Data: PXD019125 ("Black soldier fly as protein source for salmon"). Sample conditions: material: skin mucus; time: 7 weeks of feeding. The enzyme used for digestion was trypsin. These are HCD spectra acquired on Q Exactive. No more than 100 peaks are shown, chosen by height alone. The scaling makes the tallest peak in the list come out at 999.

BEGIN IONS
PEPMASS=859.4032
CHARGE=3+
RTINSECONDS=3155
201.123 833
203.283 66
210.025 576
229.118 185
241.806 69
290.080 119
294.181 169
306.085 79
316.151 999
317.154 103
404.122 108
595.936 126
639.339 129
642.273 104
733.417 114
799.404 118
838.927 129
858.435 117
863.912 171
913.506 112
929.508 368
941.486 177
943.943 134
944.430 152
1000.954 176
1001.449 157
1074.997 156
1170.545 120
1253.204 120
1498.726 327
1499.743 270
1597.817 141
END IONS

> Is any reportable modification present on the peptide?
Yes, modified as follows: carbamidomethylation on C7.

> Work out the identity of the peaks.
b3: 316.151
b2: 201.123
y12: 1498.726
y12 isotope: 1499.743
int LD: 229.118
y7: 941.486
y16++: 1000.954
y14++: 863.912
y2: 294.181
y16++ isotope: 1001.449
y13: 1597.817
y15++: 943.943
y9: 1170.545
int C(cam)E: 290.080
y13++: 799.404
int NC(cam)E: 404.122
b3 isotope: 317.154

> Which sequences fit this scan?
SLDLFNC(cam)EVTNLNDYRDNVFK (90%)

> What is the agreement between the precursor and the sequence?
The calculated m/z is 859.4077, so the error is -5.2 ppm.

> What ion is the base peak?
Ion: b3. m/z: 316.151. Corresponds to the first 3 residues (SLD), charge 1+.

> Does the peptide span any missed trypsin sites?
Missed cleavage count: 1; located after R16.

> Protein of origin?
Acidic leucine-rich nuclear phosphoprotein 32 family member (LOC106587733, A0ABM3E103), residues 143 to 163 (shared; other genes: 1).